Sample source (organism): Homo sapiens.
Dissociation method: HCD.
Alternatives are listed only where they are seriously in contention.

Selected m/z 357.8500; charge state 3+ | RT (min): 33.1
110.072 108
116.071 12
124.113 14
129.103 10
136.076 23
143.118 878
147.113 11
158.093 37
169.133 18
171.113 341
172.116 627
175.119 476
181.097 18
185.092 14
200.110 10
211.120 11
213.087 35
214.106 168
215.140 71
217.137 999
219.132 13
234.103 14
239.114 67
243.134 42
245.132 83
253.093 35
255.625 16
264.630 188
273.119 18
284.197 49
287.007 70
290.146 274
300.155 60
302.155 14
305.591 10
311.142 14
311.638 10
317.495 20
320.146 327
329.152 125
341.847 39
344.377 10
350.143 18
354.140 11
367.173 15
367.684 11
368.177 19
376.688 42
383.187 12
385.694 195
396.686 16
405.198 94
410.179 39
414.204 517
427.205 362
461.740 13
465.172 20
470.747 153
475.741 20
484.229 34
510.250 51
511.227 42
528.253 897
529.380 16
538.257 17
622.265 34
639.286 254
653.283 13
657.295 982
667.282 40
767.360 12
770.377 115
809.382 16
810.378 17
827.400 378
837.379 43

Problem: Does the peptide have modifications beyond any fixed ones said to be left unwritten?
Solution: Modifications to report: none.

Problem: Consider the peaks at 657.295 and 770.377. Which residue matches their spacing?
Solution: The residue matching the gap of 113.082 is leucine or isoleucine (L/I), residue mass 113.084.

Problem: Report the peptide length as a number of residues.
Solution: Length: 9 residues.

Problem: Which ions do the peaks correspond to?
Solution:
175.119,y1
290.146,y2
427.205,y3
214.106,y3++
528.253,y4
264.630,y4++
657.295,y5
329.152,y5++
770.377,y6
385.694,y6++
827.400,y7
414.204,y7++
470.747,y8++
245.132,b2
302.155,b3
158.093,y1-NH3
273.119,y2-NH3
410.179,y3-NH3
511.227,y4-NH3
255.625,y4-H2O++
639.286,y5-H2O
320.146,y5-H2O++
376.688,y6-H2O++
810.378,y7-NH3
405.198,y7-H2O++
461.740,y8-H2O++
217.137,a2
143.118,int(LG-CO)
171.113,int(LG)
211.120,int(TH-CO)
215.140,int(LE-CO)
239.114,int(TH)
243.134,int(LE)
253.093,int(HD)
284.197,int(LGL)
300.155,int(GLE)
354.140,int(THD)
110.072,immonium H

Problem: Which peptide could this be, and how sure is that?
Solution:
1. MLGLETHDR: 90%

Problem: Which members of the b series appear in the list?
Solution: b2 and b3.

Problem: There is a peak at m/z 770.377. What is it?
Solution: m/z 770.377 is labelled y6, which refers to the last 6 residues (LETHDR), charge 1+.

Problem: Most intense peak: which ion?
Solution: m/z 217.137 is assigned as a2, that is, the first 2 residues (ML), charge 1+, minus CO.

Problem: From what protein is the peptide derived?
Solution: COP9 signalosome complex subunit 5 (COPS5, Q92905), residues 286 to 294.